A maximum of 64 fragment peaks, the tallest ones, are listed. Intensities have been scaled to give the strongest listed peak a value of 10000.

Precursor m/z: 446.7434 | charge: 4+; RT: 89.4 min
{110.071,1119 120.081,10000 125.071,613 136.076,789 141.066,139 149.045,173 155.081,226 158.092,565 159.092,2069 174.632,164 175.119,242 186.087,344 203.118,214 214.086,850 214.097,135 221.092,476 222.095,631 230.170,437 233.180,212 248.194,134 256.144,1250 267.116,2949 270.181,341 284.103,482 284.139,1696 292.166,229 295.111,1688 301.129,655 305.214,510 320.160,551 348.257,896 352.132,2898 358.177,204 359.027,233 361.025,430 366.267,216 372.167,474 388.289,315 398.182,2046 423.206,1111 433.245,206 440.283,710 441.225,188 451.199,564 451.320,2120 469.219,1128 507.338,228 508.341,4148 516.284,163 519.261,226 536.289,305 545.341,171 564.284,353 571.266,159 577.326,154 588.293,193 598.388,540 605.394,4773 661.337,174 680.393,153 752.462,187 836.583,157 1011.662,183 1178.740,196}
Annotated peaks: 451.320 = y1+, 508.341 = y2+, 605.394 = y3+, 752.462 = y4+, 295.111 = b2+, 352.132 = b3+, 451.199 = b4+, 564.284 = b5+, 661.337 = b6+, 267.116 = a2+, 423.206 = a4+, 536.289 = a5+, 155.081 = int(PG), 158.092 = int(NA-CO), 186.087 = int(NA), 221.092 = int(YG), 256.144 = int(PW-CO), 270.181 = int(GVL), 284.139 = int(PW), 301.129 = int(WN), 320.160 = int(YGV), 372.167 = int(WNA), 398.182 = int(PWN), 433.245 = int(YGVL), 469.219 = int(PWNA), 120.081 = F immonium, 136.076 = Y immonium, 159.092 = W immonium, 305.214 = whole tag
Top hit: MYGVLPWNAFPGK[TMTpro]
Assignment confidence: 99%
Elemental formula: C80[13C]7H127N17[15N]2O19S | Precursor error: -0.4 ppm | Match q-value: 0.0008 | Measured neutral mass: 1782.944 Da

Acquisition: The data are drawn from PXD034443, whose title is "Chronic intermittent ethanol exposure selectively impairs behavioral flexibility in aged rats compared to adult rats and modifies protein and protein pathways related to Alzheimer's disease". In terms of species, the sample is from Rattus norvegicus. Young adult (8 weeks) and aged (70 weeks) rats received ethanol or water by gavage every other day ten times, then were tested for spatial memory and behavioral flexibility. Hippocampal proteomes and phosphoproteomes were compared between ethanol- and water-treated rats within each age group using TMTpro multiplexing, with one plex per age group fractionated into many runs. Sample details: material: hippocampus; time: young adult (8 weeks old at start); tmt mix: ethanol gavage and water gavage rats; fraction: 18. Enzyme used for proteolysis: trypsin. Data were collected on Q Exactive HF.